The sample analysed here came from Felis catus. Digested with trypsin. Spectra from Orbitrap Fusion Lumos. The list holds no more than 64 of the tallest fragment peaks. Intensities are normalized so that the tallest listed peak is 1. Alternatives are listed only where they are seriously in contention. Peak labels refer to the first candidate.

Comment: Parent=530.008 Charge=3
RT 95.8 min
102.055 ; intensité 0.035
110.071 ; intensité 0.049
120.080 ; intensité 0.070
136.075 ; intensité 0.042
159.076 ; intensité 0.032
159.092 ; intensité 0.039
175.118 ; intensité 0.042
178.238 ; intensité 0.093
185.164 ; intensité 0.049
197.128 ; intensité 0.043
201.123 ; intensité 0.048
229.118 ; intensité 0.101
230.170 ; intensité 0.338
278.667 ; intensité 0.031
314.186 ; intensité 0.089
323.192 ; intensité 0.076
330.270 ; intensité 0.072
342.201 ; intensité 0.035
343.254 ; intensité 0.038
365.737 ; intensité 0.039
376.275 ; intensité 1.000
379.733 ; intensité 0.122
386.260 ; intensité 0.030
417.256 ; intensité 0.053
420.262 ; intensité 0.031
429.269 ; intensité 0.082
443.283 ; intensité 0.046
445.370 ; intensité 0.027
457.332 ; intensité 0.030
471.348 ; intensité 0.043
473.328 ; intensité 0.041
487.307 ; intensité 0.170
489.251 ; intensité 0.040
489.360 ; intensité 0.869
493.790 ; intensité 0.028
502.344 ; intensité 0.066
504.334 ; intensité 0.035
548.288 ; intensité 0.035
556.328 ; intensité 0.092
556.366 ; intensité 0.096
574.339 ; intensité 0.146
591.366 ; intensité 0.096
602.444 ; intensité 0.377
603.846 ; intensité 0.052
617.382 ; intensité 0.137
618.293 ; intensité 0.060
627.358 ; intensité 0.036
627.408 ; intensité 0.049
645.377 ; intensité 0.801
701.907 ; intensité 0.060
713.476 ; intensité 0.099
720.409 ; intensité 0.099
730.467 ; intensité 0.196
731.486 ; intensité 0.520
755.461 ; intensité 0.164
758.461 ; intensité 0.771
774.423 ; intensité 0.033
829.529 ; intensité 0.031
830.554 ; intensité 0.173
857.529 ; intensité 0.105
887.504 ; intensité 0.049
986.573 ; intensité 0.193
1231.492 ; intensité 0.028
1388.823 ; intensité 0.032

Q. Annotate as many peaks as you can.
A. 102.055 is immonium E; 201.123 is b2; 229.118 is int EV; 230.170 is whole tag; 342.201 is int EVL; 376.275 is y1; 379.733 is b5^2; 471.348 is y2-H2O; 487.307 is int K(+229.16)E; 489.360 is y2; 493.790 is b7^2; 602.444 is y3; 730.467 is a5; 758.461 is b5; 830.554 is y5; 887.504 is b6; 986.573 is b7

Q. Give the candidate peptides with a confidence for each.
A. SLK(+229.16)EAEVLLK(+229.16)
P(correct): 0.99

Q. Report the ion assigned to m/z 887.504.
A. You are looking at b6 at m/z 887.504, which corresponds to the first 6 residues (SLKEAE), charge 1+.

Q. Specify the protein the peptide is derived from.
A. SH3 domain-containing protein (EVPL, A0ABI8AH94), residues 90 to 99.

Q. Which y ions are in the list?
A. y1, y2, y3 and y5.